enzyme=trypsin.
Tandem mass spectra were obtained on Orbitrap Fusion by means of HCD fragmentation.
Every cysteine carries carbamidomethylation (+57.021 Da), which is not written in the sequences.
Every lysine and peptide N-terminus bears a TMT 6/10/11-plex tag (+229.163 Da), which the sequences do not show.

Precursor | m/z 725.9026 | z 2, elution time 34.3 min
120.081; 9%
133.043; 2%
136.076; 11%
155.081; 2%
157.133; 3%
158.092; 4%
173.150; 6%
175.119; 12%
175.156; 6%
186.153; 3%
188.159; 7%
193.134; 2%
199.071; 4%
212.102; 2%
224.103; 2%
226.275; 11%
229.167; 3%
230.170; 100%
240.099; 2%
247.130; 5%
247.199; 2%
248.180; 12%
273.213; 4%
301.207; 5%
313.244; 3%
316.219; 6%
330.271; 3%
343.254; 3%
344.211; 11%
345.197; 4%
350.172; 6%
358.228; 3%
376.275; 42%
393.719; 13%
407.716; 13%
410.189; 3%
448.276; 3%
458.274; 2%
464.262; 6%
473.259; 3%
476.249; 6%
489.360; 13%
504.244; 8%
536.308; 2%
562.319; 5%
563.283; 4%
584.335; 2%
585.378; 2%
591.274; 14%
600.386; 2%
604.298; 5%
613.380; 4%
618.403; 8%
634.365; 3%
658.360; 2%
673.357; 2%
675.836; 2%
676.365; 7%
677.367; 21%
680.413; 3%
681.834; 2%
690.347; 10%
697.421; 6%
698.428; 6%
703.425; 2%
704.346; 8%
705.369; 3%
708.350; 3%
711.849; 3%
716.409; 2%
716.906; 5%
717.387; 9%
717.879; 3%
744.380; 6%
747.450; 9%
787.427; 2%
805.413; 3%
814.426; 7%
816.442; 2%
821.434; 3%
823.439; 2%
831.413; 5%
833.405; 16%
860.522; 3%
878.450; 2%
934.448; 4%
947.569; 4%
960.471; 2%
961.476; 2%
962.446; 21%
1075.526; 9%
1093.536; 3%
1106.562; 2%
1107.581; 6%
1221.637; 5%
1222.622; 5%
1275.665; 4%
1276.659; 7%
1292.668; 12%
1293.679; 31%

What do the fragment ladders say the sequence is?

The neutral mass of the precursor (m/z 725.9026, 2+) is 1449.791 Da.

y series, reading in from the C-terminus, initial value water plus a proton (19.018):
y1 376.275: +357.257 = K(+229.16)
y2 489.360: +113.085 = L/I
y3 618.403: +129.043 = E
y4 747.450: +129.047 = E
y5 860.522: +113.072 = L/I
y6 947.569: +87.047 = S
y7 1107.581: +160.012 = C(+57.02)
Intact peptide (MH+) less the final y ion: 343.22 = N with the terminal +229.16

b ions, from the N-terminus, starting at a proton (1.007):
b1 344.211: +343.204 = N with the terminal +229.16
b2 504.244: +160.033 = C(+57.02)
b3 591.274: +87.030 = S
b5 833.405: +242.131 = a gap consistent with E + L/I
b6 962.446: +129.041 = E
b7 1075.526: +113.080 = L/I
Between the last b ion and the whole peptide (MH+ - H2O): 357.26 = K(+229.16)

Match: NCSIEEIK, calculated mass 1449.790 Da. The masses do not tell L from I, so that choice is not read from the ladders.

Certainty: 98%
Assigned peaks: 133.043 (immonium C(cam)), 230.170 (whole tag), 316.219 (a1), 344.211 (b1), 376.275 (y1), 476.249 (a2), 489.360 (y2), 504.244 (b2), 563.283 (a3), 591.274 (b3), 600.386 (y3-H2O), 618.403 (y3), 716.906 (precursor-H2O++), 717.387 (precursor-NH3++), 747.450 (y4), 805.413 (a5), 833.405 (b5), 860.522 (y5), 934.448 (a6), 947.569 (y6), 962.446 (b6), 1075.526 (b7), 1107.581 (y7)